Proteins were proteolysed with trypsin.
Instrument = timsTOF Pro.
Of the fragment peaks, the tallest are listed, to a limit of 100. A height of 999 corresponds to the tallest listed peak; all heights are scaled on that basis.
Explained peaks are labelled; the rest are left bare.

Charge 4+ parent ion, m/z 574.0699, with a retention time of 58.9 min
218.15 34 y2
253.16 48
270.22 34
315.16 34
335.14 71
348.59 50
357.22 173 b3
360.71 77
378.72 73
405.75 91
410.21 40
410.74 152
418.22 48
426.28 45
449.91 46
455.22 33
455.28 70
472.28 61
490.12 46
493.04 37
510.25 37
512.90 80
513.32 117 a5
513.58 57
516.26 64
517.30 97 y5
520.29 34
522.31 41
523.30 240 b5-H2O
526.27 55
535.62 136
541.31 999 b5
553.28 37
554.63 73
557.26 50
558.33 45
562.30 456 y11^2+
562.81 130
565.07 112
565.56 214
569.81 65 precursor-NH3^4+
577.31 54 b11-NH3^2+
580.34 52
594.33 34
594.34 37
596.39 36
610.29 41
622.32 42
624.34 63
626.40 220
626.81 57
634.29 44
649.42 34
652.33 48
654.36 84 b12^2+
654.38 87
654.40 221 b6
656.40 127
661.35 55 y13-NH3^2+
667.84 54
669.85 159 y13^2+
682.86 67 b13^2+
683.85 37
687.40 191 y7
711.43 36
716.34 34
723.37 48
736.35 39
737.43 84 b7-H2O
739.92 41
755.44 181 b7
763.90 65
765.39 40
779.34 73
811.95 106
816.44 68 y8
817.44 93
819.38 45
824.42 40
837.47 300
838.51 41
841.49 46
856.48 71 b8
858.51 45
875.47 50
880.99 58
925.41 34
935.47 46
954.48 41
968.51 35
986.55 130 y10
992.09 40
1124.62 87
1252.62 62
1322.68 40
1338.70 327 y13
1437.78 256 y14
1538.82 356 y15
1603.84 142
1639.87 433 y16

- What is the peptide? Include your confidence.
  RLSPSLTTVSQHGIEIGEVAAK
Match confidence: 0.99
Competing matches: none in contention

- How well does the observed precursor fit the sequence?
  Theory gives m/z 574.0682; the error is then +2.9 ppm.

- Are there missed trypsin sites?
  The sequence shows 1: after R1.

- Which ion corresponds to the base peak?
  The ion b5 gives the peak at m/z 541.31; it corresponds to the first 5 residues (RLSPS), charge 1+.

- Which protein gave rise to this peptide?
  Transcriptional regulator, LacI family (SAMN05444388_101313, A0A1M5G9C3), residues 286 to 307; number of other genes with the same peptide: 1.